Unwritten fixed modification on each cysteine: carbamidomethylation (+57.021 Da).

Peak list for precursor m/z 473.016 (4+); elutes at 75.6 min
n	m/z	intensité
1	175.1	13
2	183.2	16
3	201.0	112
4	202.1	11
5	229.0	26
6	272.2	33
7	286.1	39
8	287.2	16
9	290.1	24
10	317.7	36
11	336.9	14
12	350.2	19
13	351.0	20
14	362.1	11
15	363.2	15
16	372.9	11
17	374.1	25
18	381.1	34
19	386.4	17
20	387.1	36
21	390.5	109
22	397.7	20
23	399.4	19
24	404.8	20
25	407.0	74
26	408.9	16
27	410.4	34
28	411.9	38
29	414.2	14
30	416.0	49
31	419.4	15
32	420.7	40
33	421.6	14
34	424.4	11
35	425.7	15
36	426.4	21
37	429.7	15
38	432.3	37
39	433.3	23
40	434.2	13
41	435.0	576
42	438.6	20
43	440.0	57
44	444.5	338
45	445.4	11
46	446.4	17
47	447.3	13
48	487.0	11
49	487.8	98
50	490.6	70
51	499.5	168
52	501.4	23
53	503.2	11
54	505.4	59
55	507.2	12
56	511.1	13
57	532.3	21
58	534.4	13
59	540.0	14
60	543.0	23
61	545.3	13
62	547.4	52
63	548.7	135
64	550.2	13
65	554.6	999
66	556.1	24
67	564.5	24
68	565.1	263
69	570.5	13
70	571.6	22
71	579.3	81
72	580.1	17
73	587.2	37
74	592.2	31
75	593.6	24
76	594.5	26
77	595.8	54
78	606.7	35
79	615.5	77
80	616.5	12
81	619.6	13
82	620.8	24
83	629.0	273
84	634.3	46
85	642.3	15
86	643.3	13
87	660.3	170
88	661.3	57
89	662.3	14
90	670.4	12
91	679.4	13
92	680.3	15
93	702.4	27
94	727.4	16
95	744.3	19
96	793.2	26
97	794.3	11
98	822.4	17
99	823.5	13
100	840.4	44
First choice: DLFRKTMEPVERVLR
ID confidence: 99%
Modifications: none
Chemical formula: C83H141N25O23S
Share of listed intensity explained: 48%
Bonds covered: 7 of 14
Protein match: Probable heat shock protein ssa2 (ssa2, O59855)
Residues: 306-320
Taxon: Schizosaccharomyces pombe
Precursor neutral mass: 1888.035 Da
Residues whose order the peaks leave open: D1-L2, F3-R4, P9-R12, V13-R15
What each peak is:
mz,ion
201.0,a2+
229.0,b2+
387.1,y3+
435.0,y7++
499.5,y8++
532.3,b4+
548.7,y13-H2O+++ or y13-NH3+++
554.6,y13+++
565.1,y9++
615.5,y10++
660.3,b5+
661.3,b5+ M+1

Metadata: The sample derives from Schizosaccharomyces pombe OY26. Recorded for this sample: strain: oy26; material: whole cell lysate; extract: in-gel digest with AspN. For digestion, Asp-N was used. The spectra come from LTQ Orbitrap Elite, and fragmentation was by CID. Fragment tolerance: 0.5 m/z.